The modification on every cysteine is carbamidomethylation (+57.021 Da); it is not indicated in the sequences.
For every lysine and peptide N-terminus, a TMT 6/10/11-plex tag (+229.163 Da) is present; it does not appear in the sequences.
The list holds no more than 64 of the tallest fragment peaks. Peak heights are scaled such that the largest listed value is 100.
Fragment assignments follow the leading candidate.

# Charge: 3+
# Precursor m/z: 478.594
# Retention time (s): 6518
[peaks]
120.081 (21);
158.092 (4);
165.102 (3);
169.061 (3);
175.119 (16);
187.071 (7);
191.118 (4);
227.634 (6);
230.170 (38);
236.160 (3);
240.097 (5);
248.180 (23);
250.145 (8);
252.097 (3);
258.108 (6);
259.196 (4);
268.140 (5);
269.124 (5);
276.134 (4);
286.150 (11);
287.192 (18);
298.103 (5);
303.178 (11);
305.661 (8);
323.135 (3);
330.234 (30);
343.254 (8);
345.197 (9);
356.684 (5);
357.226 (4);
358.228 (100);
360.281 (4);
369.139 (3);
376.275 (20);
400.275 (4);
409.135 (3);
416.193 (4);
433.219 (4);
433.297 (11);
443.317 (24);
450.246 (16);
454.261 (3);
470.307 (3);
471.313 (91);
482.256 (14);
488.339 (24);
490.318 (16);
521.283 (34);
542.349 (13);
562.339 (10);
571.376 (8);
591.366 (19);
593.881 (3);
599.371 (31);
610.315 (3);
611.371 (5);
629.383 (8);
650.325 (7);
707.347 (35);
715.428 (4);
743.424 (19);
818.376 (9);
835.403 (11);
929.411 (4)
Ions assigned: 120.081: immonium F, 158.092: y(1)-NH3, 169.061: int(GE-H2O), 175.119: y(1), 187.071: int(GE), 230.170: whole tag, 240.097: int(GEA-H2O), 258.108: int(GEA), 259.196: a(1), 276.134: int(FQ), 286.150: y(2)-NH3, 287.192: b(1), 303.178: y(2), 330.234: a(2), 358.228: b(2), 433.219: y(3)-NH3, 443.317: a(3), 450.246: y(3), 471.313: b(3), 521.283: y(4), 571.376: a(4), 599.371: b(4), 650.325: y(5), 707.347: y(6), 818.376: y(7)-NH3, 835.403: y(7)
Putative IDs:
1. GALQQGEAFQR 99%
Chemical formula: C59[13C]4H101N18[15N]O19 | Theoretical neutral mass: 1432.7626 Da | Share of listed intensity explained: 65% | Observed mass: 1432.760 Da | Residues the ladder does not order: none

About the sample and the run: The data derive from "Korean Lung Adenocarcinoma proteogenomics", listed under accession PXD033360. Sample source (organism): Homo sapiens. Sample conditions: material: lung tissue; clinical group: never-smoker lung adenocarcinoma without EGFR or ALK alteration; extract: tryptic peptides, high-pH reversed-phase fraction, global proteome; fraction: 10. The protein sample was treated with trypsin for digestion. Precursors were fragmented using HCD; instrument: Q Exactive.